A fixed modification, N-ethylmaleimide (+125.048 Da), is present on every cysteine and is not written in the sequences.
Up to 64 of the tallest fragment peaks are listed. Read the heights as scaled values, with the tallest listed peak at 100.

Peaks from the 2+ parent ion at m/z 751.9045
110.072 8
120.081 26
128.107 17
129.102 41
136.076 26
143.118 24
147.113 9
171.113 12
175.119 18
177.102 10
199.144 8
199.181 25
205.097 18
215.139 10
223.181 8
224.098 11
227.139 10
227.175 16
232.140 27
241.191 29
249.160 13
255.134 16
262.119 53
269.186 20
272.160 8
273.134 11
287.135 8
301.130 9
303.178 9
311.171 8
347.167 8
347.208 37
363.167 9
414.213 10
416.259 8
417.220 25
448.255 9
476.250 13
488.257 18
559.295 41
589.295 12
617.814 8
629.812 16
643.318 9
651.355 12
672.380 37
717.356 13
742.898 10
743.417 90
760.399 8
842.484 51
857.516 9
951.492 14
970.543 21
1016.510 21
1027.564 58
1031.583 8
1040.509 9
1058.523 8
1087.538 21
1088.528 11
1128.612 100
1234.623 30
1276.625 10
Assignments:
175.119: y1 +R
303.178: y3 +GA
417.220: y5 +GG
488.257: y6 +A
559.295: y7 +A
672.380: y8 +L
743.417: y9 +A
842.484: y10 +V
970.543: y11 +Q
1027.564: y12 +G
1128.612: y13 +T
205.097: b2 +GF
262.119: b3 +G
476.250: b5 +IT
760.399: b8 +GQV
643.318: b7-H2O
177.102: a2
448.255: a5
742.898: prec-H2O 2+
143.118: int(GI-CO)
171.113: int(GI)
215.139: int(IT)
272.160: int(GIT)
287.135: int(TGQ)
120.081: Imm-F
Candidate: GFGITGQVALAAGGGAR
Confidence: 0.99
Modified residues: none
Chemical formula: C65H107N21O20
Calculated mass: 1501.8001 Da
Backbone bonds with an ion: 13 of 16
Neutral mass: 1501.794 Da

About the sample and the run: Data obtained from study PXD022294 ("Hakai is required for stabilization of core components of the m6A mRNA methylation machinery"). In terms of species, the sample is from Drosophila melanogaster. Recorded for this sample: strain: S2R+; material: cells; genotype: control knockdown (lacZ dsRNA). Proteolysis was carried out with trypsin. The mass spectrometer used was Q Exactive Plus, with HCD as the fragmentation method.